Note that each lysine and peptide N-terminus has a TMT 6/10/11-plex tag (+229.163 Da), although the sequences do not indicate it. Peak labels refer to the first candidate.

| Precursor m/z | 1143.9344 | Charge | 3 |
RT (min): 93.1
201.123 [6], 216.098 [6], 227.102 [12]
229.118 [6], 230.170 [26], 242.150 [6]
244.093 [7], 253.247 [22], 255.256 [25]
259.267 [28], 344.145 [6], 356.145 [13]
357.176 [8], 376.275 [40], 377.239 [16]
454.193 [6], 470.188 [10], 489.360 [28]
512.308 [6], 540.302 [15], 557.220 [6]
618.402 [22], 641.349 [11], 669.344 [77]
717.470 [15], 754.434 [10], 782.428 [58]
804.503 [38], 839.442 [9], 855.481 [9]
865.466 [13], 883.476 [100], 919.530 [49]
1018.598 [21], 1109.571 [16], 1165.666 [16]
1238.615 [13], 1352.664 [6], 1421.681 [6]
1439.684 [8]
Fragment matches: y1 (376.275) | y2 (489.360) | y3 (618.402) | y4 (717.470) | y5 (804.503) | y6 (919.530) | y7 (1018.598) | y8 (1165.666) | b1 (377.239) | b2 (540.302) | b3 (669.344) | b4 (782.428) | b5 (883.476) | b7 (1109.571) | b8 (1238.615) | b9 (1352.664) | b10 (1439.684) | b5-H2O (865.466) | b10-H2O (1421.681) | a2 (512.308) | a3 (641.349) | a4 (754.434) | a5 (855.481) | internal-DL-CO (201.123) | internal-SQ (216.098) | internal-PE (227.102) | internal-DL (229.118) | internal-QL (242.150) | internal-EN (244.093) | internal-DLD (344.145) | internal-PEE (356.145) | internal-LQD (357.176) | internal-PEEN (470.188) | internal-PEENS (557.220) | tag ion (230.170)
Proposed peptide: FYEITPEENSQLQDLDIFVN[Deamidated]SVEIK
Probability: 99%
Mods: deamidation on N20
Elemental formula: C150[13C]8H243N31[15N]2O51
Error: +4.9 ppm
Matched intensity: 89%
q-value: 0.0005
Neutral mass: 3428.781 Da

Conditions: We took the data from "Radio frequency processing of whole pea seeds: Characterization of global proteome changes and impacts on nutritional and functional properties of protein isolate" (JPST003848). The sample was obtained from Lathyrus oleraceus subsp. oleraceus. Recorded for this sample: material: seed protein isolate. Proteins were proteolysed with trypsin. The instrument used was Q Exactive.